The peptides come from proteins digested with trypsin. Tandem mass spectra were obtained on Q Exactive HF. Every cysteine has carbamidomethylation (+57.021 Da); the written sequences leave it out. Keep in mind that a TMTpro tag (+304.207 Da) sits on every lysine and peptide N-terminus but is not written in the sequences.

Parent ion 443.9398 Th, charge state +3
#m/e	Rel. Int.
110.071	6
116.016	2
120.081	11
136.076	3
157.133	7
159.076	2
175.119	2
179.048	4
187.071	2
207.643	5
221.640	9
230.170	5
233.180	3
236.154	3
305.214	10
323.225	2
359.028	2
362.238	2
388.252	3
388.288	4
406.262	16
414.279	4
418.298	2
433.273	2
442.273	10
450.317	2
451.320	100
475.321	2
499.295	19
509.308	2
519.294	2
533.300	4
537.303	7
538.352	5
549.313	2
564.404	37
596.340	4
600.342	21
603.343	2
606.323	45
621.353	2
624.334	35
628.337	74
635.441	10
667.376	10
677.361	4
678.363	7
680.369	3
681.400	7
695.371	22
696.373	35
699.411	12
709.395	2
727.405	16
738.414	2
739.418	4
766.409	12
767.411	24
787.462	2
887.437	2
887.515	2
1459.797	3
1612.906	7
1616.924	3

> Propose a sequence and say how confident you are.
* TMSAALK: 99%

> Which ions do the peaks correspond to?
451.320	y1
606.323	b3-18
564.404	y2
624.334	b3
695.371	b4
406.262	b1
766.409	b5
635.441	y3
667.376	a4
305.214	cleaved tag
537.303	b2
596.340	a3
677.361	b4-18
388.252	y5-18^2
509.308	a2
738.414	a5
159.076	int. SA
519.294	b2-18